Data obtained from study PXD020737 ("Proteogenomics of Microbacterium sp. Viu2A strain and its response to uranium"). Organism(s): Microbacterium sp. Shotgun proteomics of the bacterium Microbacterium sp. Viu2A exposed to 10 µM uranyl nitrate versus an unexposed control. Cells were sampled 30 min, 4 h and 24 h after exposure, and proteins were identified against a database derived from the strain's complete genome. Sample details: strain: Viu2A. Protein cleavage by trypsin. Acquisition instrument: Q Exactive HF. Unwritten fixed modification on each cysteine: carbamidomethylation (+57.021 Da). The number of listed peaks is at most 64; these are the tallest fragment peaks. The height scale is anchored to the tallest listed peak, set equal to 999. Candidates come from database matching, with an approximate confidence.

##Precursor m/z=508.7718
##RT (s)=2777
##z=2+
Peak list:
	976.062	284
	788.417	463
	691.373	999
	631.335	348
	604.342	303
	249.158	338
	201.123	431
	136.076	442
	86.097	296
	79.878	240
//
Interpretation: DLPSASTGLR [90%]
Monoisotopic mass: 1015.5298 Da; Mass error: -0.8 ppm; Intensity explained: 60%; Bonds covered: 3 of 9; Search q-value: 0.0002; Order taken from the database: D1-L2, A5-R10
Peak assignments:
ion	m/z
immonium L/I	86.097
a_2	201.123
y_6	604.342
y_7	691.373
y_8	788.417